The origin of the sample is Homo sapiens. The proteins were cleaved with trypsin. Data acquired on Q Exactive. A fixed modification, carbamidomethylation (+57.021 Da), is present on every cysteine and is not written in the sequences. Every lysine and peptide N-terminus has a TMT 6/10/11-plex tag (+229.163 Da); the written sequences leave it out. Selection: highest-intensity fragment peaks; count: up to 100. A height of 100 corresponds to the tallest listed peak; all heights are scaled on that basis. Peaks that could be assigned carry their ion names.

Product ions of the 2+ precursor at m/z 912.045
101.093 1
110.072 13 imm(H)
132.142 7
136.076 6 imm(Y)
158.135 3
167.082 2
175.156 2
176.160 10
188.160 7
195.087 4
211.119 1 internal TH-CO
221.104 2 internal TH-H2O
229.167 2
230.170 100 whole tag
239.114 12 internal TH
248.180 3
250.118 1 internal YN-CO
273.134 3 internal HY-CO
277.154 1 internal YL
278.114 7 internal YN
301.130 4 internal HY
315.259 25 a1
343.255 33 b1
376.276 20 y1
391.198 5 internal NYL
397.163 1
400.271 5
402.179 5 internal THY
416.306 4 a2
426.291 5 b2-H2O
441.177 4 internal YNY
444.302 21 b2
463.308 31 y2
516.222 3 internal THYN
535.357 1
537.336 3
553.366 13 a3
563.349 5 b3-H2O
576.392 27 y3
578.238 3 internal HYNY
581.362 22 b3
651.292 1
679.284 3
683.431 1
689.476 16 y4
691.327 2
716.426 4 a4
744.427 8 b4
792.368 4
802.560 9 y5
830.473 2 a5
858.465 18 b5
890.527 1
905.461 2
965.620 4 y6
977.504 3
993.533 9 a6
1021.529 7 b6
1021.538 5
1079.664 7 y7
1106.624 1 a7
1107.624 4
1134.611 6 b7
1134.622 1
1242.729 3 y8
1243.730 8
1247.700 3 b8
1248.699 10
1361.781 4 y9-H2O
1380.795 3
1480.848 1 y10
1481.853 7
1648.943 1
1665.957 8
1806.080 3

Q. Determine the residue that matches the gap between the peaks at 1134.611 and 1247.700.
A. Measured gap 113.089 versus residue mass 113.084: a match to leucine or isoleucine (L/I).

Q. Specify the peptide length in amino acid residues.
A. 11 residues in total.

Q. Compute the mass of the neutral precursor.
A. 1822.075 Da, where the mass equals 2 times (m/z − 1.00728).

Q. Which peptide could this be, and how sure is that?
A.
- ITHYNYLILSK (confidence 0.99)

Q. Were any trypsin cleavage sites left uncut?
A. Zero.